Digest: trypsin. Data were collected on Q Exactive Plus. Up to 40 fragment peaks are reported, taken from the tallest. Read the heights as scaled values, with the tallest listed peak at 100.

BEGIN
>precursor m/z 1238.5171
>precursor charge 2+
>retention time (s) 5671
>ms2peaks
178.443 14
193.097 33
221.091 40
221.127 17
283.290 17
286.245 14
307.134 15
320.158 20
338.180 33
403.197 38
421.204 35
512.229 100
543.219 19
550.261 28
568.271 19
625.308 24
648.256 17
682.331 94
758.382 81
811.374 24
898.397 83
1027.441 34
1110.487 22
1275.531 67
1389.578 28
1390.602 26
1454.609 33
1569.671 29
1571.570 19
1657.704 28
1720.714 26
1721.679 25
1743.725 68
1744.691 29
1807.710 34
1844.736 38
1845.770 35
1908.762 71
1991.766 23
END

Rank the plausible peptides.
GYVTFTSSDENTM[Oxidation]ESEGLC[Propionamide]YR (high)

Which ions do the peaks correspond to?
a2+ at 193.097; b2+ at 221.091; b3+ at 320.158; y2+ at 338.180; b4-H2O+ at 403.197; b4+ at 421.204; y3+ at 512.229; b5-H2O+ at 550.261; b5+ at 568.271; y4+ at 625.308; y5+ at 682.331; y6+ at 811.374; y7+ at 898.397; y8+ at 1027.441; y9-CH4SO+ at 1110.487; y10+ at 1275.531; y11+ at 1389.578; y12-CH4SO+ at 1454.609; y15+ at 1807.710; y16+ at 1908.762